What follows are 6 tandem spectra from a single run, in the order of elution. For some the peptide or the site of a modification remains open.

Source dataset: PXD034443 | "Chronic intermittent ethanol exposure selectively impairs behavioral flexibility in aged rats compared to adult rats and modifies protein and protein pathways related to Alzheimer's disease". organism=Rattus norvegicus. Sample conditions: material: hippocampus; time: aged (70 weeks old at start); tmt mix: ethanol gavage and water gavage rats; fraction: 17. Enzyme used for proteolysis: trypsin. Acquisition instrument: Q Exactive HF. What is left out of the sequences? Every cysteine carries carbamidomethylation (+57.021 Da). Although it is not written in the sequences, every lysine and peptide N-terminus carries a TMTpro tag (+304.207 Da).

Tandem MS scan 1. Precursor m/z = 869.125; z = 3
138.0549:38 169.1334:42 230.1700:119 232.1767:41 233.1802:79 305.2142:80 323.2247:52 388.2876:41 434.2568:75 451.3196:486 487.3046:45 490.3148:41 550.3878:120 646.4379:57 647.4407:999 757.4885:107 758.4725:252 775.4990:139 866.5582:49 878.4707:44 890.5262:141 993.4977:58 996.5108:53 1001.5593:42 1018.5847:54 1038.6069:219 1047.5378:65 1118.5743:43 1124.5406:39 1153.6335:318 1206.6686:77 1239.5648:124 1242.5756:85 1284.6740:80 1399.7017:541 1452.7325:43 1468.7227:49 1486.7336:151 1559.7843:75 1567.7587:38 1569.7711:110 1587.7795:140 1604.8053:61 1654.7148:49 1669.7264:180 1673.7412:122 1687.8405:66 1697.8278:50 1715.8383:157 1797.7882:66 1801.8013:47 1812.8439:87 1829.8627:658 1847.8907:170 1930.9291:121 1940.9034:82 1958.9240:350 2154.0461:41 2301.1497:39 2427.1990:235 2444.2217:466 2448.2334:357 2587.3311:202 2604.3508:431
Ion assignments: 647.4407 = y3, 1399.7017 = b7, 451.3196 = y1, 1958.9240 = b12, 1153.6335 = b5, 758.4725 = y4-NH3, 1038.6069 = b4, 1715.8383 = b10, 1486.7336 = b8, 890.5262 = y5, 1587.7795 = b9, 775.4990 = y4, 1930.9291 = a12, 550.3878 = y2, 1569.7711 = b9-H2O, 757.4885 = y4-H2O, 1812.8439 = b11-H2O, 1940.9034 = b12-H2O, 305.2142 = whole tag, 1284.6740 = b6, 1206.6686 = y8, 434.2568 = b1, 1559.7843 = a9, 1687.8405 = a10, 1018.5847 = y6, 1697.8278 = b10-H2O, 866.5582 = b2, 1468.7227 = b8-H2O, 1452.7325 = y10, 1001.5593 = y6-NH3, 1567.7587 = y11
Interpretation: EKGN(deam)DMDSTQDQPVK
Match confidence: 0.98
Other possibilities: none in contention
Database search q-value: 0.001
Protein match: Glycylpeptide N-tetradecanoyltransferase 1 (Nmt1, Q8K1Q0)
Residues: 66-80
Measured neutral mass: 2604.353 Da
Order not fixed by the main ion series: G3-N4

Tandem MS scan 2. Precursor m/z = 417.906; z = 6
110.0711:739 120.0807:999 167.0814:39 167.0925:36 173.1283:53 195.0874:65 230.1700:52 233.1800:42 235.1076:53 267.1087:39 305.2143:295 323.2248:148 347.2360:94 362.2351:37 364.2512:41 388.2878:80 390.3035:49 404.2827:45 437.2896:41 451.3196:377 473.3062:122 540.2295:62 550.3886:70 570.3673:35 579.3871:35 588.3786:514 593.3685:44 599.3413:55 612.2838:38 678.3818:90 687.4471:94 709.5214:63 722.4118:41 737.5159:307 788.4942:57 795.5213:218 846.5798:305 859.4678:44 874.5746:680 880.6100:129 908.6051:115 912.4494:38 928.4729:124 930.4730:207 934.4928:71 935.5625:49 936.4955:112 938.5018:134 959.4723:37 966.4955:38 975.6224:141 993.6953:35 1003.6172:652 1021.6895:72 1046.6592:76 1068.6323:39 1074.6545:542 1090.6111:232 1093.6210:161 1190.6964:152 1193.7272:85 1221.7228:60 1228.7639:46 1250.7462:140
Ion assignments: 120.0807 = F immonium, 110.0711 = H immonium, 874.5746 = b2, 1003.6172 = b3, 1074.6545 = b4, 588.3786 = y2, 451.3196 = y1, 737.5159 = b1, 846.5798 = a2, 305.2143 = whole tag, 975.6224 = a3, 687.4471 = y3, 1193.7272 = a5, 1046.6592 = a4, 709.5214 = a1, 1221.7228 = b5, 788.4942 = y4, 935.5625 = y5, 267.1087 = int. HE, 570.3673 = y2-H2O
Interpretation: KHEAFETDFTVHK picked at isotope +1
Match confidence: 0.99
Other possibilities: none in contention
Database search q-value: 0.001
Measured neutral mass: 2501.392 Da (M+1 peak)
Order not fixed by the main ion series: E6-D8

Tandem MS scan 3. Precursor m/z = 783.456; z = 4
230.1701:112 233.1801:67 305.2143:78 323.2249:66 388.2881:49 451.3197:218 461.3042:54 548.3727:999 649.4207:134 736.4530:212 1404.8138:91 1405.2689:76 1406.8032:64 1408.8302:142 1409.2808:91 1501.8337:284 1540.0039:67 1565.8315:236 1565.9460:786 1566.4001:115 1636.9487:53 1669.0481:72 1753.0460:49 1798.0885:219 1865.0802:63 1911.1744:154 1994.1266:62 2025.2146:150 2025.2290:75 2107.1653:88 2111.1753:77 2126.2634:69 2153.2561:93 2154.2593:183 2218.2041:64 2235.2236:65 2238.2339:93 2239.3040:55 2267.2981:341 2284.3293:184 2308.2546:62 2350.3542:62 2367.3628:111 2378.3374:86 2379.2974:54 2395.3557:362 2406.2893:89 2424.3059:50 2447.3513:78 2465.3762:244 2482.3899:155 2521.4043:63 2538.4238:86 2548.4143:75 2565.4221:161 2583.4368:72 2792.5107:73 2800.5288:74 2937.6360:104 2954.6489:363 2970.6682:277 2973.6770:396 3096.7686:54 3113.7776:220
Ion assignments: 548.3727 = y2, 2395.3557 = b12, 2465.3762 = b13-NH3, 1798.0885 = b7, 451.3197 = y1, 736.4530 = y4, 2565.4221 = b14-H2O, 2482.3899 = b13, 1911.1744 = b8, 649.4207 = y3, 2367.3628 = a12, 2378.3374 = b12-NH3, 305.2143 = whole tag, 1669.0481 = b6, 2583.4368 = b14, 1540.0039 = b5
Interpretation: KEQLKEELQENP(ox)STPK
Match confidence: 0.70
Other possibilities: anything else 0.30
Measured neutral mass: 3129.795 Da

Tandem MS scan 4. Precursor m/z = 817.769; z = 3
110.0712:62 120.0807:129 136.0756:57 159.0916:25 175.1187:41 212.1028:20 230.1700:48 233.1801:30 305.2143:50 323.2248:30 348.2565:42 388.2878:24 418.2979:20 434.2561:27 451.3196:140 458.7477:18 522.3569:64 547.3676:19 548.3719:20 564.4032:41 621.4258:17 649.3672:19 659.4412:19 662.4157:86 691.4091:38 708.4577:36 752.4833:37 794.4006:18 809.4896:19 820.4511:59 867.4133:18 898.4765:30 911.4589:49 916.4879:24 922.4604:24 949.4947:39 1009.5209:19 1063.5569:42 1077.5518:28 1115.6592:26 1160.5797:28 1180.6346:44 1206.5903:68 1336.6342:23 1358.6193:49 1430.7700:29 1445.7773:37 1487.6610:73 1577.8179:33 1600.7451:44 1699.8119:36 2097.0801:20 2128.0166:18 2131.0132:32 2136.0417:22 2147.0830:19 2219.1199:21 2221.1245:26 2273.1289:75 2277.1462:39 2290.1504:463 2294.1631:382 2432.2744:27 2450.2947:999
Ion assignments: 451.3196 = y1, 1487.6610 = b10, 820.4511 = y12-H2O++, 305.2143 = whole tag, 1358.6193 = b9, 1600.7451 = b11, 564.4032 = y2, 752.4833 = y4, 1699.8119 = b12, 1430.7700 = y10, 434.2561 = b1, 922.4604 = b5, 1009.5209 = y15++, 794.4006 = b4
Interpretation: ECSLQVAEDELVSTLK and a sodium ion in place of a proton (+21.982 Da), position not fixed by the fragments
Match confidence: 0.40
Other possibilities: anything else 0.60
Measured neutral mass: 2450.285 Da

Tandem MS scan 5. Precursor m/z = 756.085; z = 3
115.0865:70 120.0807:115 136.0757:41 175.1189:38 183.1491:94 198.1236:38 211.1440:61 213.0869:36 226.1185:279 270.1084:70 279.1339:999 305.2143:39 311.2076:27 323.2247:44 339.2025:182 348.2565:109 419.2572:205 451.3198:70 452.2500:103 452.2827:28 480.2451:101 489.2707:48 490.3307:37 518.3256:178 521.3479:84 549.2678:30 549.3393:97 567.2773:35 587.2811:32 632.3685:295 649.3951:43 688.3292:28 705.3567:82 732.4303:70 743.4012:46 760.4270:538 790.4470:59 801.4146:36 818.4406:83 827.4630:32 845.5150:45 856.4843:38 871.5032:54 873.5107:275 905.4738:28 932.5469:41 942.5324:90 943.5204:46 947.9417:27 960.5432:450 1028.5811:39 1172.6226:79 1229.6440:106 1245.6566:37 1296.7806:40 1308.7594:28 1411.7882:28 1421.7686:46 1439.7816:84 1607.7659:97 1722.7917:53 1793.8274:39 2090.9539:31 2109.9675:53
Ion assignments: 279.1339 = y2, 760.4270 = b4, 960.5432 = b6, 632.3685 = b3, 226.1185 = int. PQ, 873.5107 = b5, 419.2572 = b1, 339.2025 = int. LPQ, 518.3256 = b2, 1229.6440 = b9, 480.2451 = int. PDGPL, 549.3393 = int. PLPQL, 183.1491 = int. PL-CO, 942.5324 = b6-H2O, 1439.7816 = b11, 1172.6226 = b8, 270.1084 = int. PDG, 732.4303 = a4, 211.1440 = int. PL, 489.2707 = y4, 743.4012 = b4-NH3, 1421.7686 = b11-H2O, 943.5204 = b6-NH3, 845.5150 = a5, 932.5469 = a6, 136.0757 = Y immonium, 305.2143 = whole tag, 198.1236 = int. PQ-CO, 856.4843 = b5-NH3, 490.3307 = a2, 213.0869 = int. PD, 827.4630 = y7, 1411.7882 = a11
Interpretation: NVNQLSPDGPLPQLPLPY
Match confidence: 0.99
Other possibilities: none in contention
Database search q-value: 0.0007
Protein match: Trafficking protein particle complex subunit 8 (Trappc8, F1M9W9)
Residues: 659-676
Measured neutral mass: 2265.233 Da
Cleavage: one end was not made by the enzyme
Order not fixed by the main ion series: P7-D8, P10-L11, P12-L14, P15-L16, P17-Y18

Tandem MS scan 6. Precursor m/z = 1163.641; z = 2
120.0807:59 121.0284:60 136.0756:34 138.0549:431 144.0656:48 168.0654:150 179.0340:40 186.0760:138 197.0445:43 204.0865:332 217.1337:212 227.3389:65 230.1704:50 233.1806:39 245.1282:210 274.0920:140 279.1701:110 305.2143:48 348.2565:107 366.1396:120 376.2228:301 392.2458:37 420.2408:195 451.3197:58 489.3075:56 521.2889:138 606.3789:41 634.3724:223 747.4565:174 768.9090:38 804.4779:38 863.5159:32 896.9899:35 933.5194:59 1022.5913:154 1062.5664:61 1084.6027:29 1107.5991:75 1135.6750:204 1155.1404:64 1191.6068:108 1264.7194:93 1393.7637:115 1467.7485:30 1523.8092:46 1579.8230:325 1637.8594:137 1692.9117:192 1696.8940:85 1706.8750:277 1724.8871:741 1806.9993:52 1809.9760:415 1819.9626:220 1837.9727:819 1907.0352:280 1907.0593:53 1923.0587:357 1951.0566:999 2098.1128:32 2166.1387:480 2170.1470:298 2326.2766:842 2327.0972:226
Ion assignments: no assignments
Interpretation: unassigned
Measured neutral mass: 2325.267 Da